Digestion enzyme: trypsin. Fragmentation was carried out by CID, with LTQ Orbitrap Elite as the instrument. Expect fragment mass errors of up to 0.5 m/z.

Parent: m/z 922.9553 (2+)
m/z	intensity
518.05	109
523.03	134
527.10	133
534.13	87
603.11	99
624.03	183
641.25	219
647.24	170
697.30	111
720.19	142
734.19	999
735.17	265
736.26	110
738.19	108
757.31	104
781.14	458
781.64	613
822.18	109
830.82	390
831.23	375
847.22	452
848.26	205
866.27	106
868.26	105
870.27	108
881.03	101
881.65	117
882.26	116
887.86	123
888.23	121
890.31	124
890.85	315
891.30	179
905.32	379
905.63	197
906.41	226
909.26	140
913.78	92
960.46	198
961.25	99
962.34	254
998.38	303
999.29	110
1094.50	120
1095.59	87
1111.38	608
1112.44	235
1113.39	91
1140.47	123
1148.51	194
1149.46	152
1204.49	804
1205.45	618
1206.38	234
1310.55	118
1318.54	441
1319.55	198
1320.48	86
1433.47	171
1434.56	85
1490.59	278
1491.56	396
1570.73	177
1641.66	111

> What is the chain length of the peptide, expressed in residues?
18 residues.

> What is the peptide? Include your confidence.
LAVAGDNPM(+15.99)LLSEQDAGK
Estimated confidence: 99%

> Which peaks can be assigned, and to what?
518.05 [y(5)] | 527.10 [b(6)] | 641.25 [b(7)] | 647.24 [y(6)] | 720.19 [b(8)-H2O] | 734.19 [y(7)] | 735.17 [y(7) 13C] | 738.19 [b(8)] | 781.64 [y(15)(2+)] | 830.82 [y(16)(2+)] | 847.22 [y(8)] | 848.26 [y(8) 13C] | 866.27 [y(17)(2+)] | 868.26 [b(9)-NH3] | 913.78 [precursor-H2O(2+)] | 960.46 [y(9)] | 998.38 [b(10)] | 999.29 [b(10) 13C] | 1094.50 [b(11)-NH3] | 1095.59 [b(11)-NH3 13C] | 1111.38 [b(11)] | 1112.44 [b(11) 13C] | 1204.49 [y(11)] | 1205.45 [y(11) 13C] | 1310.55 [b(13)-NH3] | 1318.54 [y(12)] | 1319.55 [y(12) 13C] | 1433.47 [y(13)] | 1434.56 [y(13) 13C] | 1490.59 [y(14)] | 1570.73 [b(15)] | 1641.66 [b(16)]

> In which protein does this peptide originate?
Peptidase M29 (A4U53_30925, A0A179BFF3, Rhizobium leguminosarum), residues 107 to 124 (shared; other genes: 10).